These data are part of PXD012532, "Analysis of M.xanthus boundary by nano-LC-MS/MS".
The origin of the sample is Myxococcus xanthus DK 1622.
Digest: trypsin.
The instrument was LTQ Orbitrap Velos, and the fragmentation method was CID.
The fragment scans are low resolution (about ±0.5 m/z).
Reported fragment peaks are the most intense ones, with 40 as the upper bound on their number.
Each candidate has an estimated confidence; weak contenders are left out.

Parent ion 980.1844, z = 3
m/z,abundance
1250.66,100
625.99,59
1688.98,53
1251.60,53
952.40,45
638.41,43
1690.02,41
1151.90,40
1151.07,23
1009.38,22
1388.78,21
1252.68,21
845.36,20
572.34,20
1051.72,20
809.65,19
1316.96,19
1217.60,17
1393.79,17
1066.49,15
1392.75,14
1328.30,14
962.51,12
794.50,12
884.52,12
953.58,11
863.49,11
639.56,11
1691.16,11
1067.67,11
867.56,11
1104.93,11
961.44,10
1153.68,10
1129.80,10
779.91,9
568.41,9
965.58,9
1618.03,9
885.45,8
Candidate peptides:
* VAILLQPQLQIVDEGAPSGGPSSDMFLR (prob. 0.90)
Monoisotopic mass: 2937.5270 Da
Precursor error: +1.5 ppm
Intensity explained: 72%
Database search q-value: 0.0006
Source protein: Porin (MXAN_5855, Q1D031)
Residues: 56-83
Measured neutral mass: 2937.531 Da
Termini: one end was not made by the enzyme
Residues whose order the peaks leave open: V1-I3, L4-Q6, P7-Q8, L9-I11, D13-G15, P21-S23, D24-R28
Assigned peaks: y8 952.40, y9 1009.38, y10 1066.49, y11 1153.68, y12 1250.66, y12^2 625.99, y22^2 1151.07, y25^2 1328.30, b6 638.41, b8 863.49, b11 1217.60, b12 1316.96, b15 1618.03, b15^2 809.65, b16 1688.98, b19^2 965.58, b23^2 1129.80, b17-18^2 884.52, b16^2 or b8-18 845.36, b6 13C 639.56, y8 13C 953.58, y10 13C 1067.67, y12 13C 1251.60, b16 13C 1690.02